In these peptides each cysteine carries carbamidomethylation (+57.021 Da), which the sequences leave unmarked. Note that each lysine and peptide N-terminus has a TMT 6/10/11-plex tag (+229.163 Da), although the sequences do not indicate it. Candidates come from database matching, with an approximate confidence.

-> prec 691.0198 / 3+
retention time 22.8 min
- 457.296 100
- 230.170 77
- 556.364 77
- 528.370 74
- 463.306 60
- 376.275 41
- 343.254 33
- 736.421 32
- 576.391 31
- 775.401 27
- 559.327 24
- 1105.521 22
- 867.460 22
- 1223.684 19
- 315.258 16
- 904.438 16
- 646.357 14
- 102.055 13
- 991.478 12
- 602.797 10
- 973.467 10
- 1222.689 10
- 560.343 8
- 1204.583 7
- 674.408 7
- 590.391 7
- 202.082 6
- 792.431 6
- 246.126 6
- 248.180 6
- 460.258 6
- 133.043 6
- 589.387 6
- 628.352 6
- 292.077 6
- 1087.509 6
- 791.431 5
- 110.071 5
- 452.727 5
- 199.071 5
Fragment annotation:
102.06: E immonium
133.04: C(cam) immonium
230.17: intact tag
376.28: y1
460.26: b2
463.31: y2
559.33: b3
576.39: y3
628.35: b4-H2O
646.36: b4
736.42: y4
775.40: b5
867.46: y5
904.44: b6
973.47: b7-H2O
991.48: b7
1087.51: b8-H2O
1105.52: b8
1204.58: b9
Likeliest peptide: ETVSEESNVMCLSK
ID confidence: very high
Modified residues: only the fixed ones | Calculated mass: 2070.0379 Da | Explained intensity: 51% | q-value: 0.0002 | Protein's organism: Gallus gallus | Measured neutral mass: 2070.038 Da

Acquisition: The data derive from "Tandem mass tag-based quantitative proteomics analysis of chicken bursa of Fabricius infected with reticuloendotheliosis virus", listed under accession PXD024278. The sample analysed here came from Gallus gallus. Sample details: strain: specific-pathogen-free chicken; material: bursa of Fabricius; fraction: 5. Digestion of the proteins employed trypsin. The instrument in this experiment was Q Exactive Plus; ions were fragmented by HCD.